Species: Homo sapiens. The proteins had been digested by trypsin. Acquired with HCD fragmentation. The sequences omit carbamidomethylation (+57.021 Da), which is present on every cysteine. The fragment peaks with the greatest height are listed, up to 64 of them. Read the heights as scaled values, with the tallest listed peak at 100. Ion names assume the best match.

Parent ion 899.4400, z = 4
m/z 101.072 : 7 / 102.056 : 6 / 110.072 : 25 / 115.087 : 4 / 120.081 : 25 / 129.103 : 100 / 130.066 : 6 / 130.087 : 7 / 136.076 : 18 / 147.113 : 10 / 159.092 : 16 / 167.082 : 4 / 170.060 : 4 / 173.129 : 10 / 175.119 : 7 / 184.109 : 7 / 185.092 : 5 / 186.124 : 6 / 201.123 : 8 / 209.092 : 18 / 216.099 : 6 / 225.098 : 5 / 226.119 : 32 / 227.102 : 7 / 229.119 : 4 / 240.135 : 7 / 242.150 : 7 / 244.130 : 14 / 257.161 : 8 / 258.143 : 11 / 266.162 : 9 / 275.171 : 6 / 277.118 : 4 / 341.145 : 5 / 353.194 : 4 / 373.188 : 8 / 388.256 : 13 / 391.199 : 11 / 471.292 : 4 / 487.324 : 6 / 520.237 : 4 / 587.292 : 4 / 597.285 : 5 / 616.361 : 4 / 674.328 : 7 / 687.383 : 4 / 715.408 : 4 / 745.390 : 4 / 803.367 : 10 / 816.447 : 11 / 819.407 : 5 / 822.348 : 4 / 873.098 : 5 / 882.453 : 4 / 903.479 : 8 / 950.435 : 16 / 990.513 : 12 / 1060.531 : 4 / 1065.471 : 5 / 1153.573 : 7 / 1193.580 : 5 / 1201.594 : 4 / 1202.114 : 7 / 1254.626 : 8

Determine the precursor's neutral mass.
Applying (m/z − 1.00728) × 4 yields 3593.731 Da.

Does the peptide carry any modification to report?
Modifications to report: none.

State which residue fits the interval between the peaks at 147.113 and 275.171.
Observed 128.058, residue mass 128.059, matched to glutamine (Q).

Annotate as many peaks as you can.
101.072 imm. Q | 102.056 imm. E | 110.072 imm. H | 120.081 imm. F | 129.103 y1-H2O+ | 130.087 y1-NH3+ | 136.076 imm. Y | 147.113 y1+ | 159.092 imm. W | 167.082 int PS-H2O | 173.129 int SL-CO | 185.092 int PS | 201.123 int SL | 225.098 int SH | 226.119 b2-H2O+ | 227.102 b2-NH3+ | 229.119 int EV | 242.150 int LQ | 244.130 b2+ | 257.161 y2-H2O+ | 258.143 y2-NH3+ | 266.162 int HK | 275.171 y2+ | 277.118 int FE | 353.194 int SHK | 373.188 b3-H2O+ | 388.256 y3+ | 391.199 b3+ | 487.324 y4+ | 520.237 b4+ | 597.285 b10++ | 616.361 y5+ | 687.383 int PSLFNK | 816.447 y7+ | 819.407 b14++ | 903.479 y8+ | 990.513 y9+ | 1065.471 b9+ | 1153.573 y10+ | 1201.594 y20++ | 1254.626 y11+

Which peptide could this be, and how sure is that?
DKFESSFSHKPSLFNKFWQTYSSAEEVLQK 0.90

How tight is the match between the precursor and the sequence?
Taking 899.4440 as the calculated m/z, the error equals -4.4 ppm.

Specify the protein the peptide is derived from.
Ubiquitin-like modifier-activating enzyme 6 (UBA6, A0AVT1), residues 643 to 672.

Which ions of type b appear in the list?
b2, b3, b4, b9, b10 and b14.

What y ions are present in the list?
y1, y2, y3, y4, y5, y7, y8, y9, y10, y11 and y20.